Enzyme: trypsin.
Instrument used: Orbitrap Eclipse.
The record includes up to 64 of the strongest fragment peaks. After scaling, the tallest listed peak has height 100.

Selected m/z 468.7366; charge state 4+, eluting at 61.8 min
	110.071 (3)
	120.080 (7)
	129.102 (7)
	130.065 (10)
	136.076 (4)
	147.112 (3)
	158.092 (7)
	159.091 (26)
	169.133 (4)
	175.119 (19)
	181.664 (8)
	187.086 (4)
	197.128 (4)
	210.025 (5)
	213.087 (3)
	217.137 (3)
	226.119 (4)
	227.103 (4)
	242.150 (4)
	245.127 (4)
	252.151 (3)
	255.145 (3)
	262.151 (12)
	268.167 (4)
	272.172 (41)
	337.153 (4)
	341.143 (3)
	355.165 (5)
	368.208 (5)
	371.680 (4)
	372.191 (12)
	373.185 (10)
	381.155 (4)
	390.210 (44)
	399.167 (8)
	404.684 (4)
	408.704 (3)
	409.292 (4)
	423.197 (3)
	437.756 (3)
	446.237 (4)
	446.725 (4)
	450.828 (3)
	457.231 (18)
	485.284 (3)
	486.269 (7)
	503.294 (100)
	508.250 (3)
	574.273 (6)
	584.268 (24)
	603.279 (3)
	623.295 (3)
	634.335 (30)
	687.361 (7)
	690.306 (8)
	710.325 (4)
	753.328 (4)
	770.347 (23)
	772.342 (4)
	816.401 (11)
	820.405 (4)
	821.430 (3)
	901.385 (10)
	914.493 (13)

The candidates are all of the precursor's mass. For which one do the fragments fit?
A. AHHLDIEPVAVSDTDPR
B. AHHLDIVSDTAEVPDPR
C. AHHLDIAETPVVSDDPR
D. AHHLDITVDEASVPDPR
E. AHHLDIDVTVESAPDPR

A, which is AHHLDIEPVAVSDTDPR. The matched b and y ions number 9 for A, 4 for B, 4 for C, 4 for D and 4 for E.

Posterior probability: 99%
Peak annotations:
y1 +R: 175.12
y2 +P: 272.17
y5 +DTD: 603.28
y6 +S: 690.31
b5: 574.27
b6 +I: 687.36
b7 +E: 816.40
b7++: 408.70
b8++ +P: 457.23
y1-NH3: 158.09
y2-NH3: 255.15
y7-NH3: 772.34
internal-PVA: 268.17
imm(H): 110.07
Likely interfering peptide: KNEPDWMLQSR [z=3] - y2 262.15, b3 372.19, y3 390.21, y4 503.29, b5 584.27, y5 634.34, b6 770.35, b7 901.39